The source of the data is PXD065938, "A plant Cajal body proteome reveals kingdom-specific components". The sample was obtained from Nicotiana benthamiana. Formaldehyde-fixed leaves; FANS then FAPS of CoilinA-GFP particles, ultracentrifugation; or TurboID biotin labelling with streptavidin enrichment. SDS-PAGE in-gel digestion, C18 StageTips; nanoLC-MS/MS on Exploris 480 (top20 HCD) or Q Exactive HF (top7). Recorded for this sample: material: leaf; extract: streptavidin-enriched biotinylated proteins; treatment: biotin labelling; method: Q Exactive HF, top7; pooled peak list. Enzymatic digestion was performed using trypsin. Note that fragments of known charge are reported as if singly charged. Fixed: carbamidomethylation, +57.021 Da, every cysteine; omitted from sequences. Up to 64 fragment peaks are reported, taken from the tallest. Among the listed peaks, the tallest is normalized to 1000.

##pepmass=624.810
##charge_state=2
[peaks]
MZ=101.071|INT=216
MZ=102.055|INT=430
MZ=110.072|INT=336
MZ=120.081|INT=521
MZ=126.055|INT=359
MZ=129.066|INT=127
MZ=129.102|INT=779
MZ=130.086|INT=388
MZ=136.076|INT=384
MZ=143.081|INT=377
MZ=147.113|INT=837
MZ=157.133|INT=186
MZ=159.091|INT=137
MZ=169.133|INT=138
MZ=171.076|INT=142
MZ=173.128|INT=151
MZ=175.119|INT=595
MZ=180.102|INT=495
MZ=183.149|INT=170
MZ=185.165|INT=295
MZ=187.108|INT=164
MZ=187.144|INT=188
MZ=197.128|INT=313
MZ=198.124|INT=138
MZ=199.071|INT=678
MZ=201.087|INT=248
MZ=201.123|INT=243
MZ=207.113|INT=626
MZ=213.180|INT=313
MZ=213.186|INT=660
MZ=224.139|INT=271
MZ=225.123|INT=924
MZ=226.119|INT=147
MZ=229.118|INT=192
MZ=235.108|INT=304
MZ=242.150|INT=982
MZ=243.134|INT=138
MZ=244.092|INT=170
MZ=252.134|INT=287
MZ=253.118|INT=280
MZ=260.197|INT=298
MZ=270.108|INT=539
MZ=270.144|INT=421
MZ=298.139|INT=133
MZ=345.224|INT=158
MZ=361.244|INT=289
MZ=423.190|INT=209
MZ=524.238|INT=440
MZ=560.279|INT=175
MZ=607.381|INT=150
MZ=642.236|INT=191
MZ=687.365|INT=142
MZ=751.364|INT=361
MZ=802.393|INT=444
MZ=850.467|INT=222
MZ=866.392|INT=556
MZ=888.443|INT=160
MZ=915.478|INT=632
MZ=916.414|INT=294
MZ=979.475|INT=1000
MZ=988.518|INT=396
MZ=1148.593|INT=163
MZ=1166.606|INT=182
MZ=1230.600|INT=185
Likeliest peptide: (+42.01)-QVLDNLTM(+15.99)EK
Confidence in the match: 75%
Measured neutral mass: 1247.605 Da
Fragment ions: 101.071 = imm(Q), 102.055 = imm(E), 129.102 = y1-H2O, 130.086 = y1-NH3, 143.081 = a1, 147.113 = y1, 171.076 = b1, 242.150 = a2, 252.134 = b2-H2O, 253.118 = b2-NH3, 270.144 = b2, 423.190 = y3, 524.238 = y4, 687.365 = y6-CH4SO, 751.364 = y6, 802.393 = y7-CH4SO, 866.392 = y7, 915.478 = y8-CH4SO, 979.475 = y8